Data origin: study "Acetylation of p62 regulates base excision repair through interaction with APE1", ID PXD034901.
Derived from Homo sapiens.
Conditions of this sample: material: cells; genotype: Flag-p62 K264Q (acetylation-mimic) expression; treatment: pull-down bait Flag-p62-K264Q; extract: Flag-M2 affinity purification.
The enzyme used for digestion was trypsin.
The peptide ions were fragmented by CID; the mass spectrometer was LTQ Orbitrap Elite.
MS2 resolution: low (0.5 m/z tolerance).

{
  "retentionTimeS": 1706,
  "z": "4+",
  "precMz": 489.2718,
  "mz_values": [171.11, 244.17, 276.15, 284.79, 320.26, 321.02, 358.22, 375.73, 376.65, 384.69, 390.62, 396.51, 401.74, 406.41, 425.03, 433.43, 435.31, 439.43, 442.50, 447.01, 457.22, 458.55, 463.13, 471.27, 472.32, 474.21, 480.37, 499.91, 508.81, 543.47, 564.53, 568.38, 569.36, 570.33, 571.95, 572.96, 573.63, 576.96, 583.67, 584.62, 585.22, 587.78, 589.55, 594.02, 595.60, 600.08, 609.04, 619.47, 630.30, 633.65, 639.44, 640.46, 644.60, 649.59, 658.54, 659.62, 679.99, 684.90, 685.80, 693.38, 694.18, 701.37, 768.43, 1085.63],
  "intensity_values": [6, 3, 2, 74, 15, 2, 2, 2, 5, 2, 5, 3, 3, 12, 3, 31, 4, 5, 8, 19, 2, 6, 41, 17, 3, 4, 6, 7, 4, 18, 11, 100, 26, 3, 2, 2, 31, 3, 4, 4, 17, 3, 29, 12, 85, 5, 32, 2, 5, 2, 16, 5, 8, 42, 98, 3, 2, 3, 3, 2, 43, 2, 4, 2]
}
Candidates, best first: {"VAPDEHPILLTEAPLNPK": "fair, 80%", "VAPEEHPVLLTEAPLNPK": "speculative, 15%"}
Observed mass: 1953.058 Da
Peak labels (top candidate):
  568.38 y5
  658.54 b12²⁺
  595.60 y16³⁺
  284.79 y5²⁺
  694.18 b13²⁺
  649.59 b12-H2O²⁺ or b6
  589.55 y16-H2O³⁺
  569.36 y5 13C
  543.47 b10²⁺
  471.27 y4
  639.44 y6
  320.26 y6²⁺
  594.02 b11²⁺
  644.60 y12-H2O²⁺
  171.11 b2
  640.46 y6 13C
  435.31 y8²⁺
  768.43 y7
  472.32 y4 13C
  244.17 y2
  358.22 y3
  1085.63 b10